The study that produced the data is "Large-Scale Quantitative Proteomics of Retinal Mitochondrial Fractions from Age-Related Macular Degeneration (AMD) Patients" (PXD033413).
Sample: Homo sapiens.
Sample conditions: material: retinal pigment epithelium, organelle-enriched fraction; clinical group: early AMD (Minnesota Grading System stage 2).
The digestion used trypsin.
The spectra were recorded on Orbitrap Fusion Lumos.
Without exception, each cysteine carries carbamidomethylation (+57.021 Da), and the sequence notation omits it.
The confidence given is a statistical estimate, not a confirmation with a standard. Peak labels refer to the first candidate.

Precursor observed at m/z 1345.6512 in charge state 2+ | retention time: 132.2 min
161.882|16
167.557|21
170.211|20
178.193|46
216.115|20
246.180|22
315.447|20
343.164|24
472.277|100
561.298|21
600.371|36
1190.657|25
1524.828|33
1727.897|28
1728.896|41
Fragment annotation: y2 at 246.180, y4 at 472.277, y5 at 600.371, y10 at 1190.657, y15 at 1727.897, b3 at 343.164, y15 iso1 at 1728.896
Leading candidate: NIDQSEFEGFSFVNSEFLKPEVK (high, 90%)
Molecular formula: C123H180N28O40; Calculated monoisotopic mass: 2689.2912 Da; Matched intensity: 58%; Cleavages seen: 6 of 22; Precursor neutral mass: 2689.288 Da